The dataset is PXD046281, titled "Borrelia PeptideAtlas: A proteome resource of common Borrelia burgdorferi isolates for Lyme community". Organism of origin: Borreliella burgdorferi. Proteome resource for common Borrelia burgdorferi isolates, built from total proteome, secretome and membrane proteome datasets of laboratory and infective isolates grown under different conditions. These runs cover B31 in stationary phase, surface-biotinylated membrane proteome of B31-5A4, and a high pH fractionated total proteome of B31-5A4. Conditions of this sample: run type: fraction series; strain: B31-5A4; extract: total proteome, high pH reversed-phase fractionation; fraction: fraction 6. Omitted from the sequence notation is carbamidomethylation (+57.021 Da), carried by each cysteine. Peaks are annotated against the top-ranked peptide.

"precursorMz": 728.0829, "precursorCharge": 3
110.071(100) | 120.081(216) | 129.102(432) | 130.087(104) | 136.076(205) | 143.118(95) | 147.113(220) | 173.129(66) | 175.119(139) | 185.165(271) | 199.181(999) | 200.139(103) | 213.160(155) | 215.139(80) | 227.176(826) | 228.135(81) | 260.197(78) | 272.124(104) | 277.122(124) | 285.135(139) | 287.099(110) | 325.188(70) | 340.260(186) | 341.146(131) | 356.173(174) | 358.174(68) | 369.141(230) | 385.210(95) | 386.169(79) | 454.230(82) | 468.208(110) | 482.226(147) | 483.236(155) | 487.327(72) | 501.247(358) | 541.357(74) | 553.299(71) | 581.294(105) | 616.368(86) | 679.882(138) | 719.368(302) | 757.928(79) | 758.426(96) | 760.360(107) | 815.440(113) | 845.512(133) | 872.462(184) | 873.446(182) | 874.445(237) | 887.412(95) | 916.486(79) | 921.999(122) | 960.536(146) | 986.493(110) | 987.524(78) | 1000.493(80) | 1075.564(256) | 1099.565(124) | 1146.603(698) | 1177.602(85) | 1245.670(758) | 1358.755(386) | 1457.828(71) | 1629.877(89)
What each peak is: a2 = 199.181 | b2 = 227.176 | y11 = 1245.670 | y10 = 1146.603 | y1-H2O = 129.102 | y12 = 1358.755 | int(IV-CO) = 185.165 | y9 = 1075.564 | y1 = 147.113 | b3 = 340.260 | y16^2 = 872.462 | int(IV) = 213.160 | y8 = 960.536 | y12^2 = 679.882 | y7 = 845.512 | y17^2 = 921.999 | y15^2 = 815.440 | int(NN(+0.98)G) = 287.099 | y1-NH3 = 130.087 | int(N(+0.98)GV) = 272.124 | int(NI-CO) = 200.139 | y14^2+i = 758.426 | int(N(+0.98)GVI) = 385.210 | y15 = 1629.877 | y5 = 616.368 | int(NI) = 228.135 | y14^2 = 757.928 | int(VNN(+0.98)G) = 386.169 | y2 = 260.197 | y4 = 487.327 | y13 = 1457.828
Possible peptides:
- IIIVNN(+0.98)GVIVADDTKENIIK, 98%
Modifications: deamidation on N6 | Formula: C97H168N24O32 | Bonds covered: 16 of 19 | Observed mass: 2181.227 Da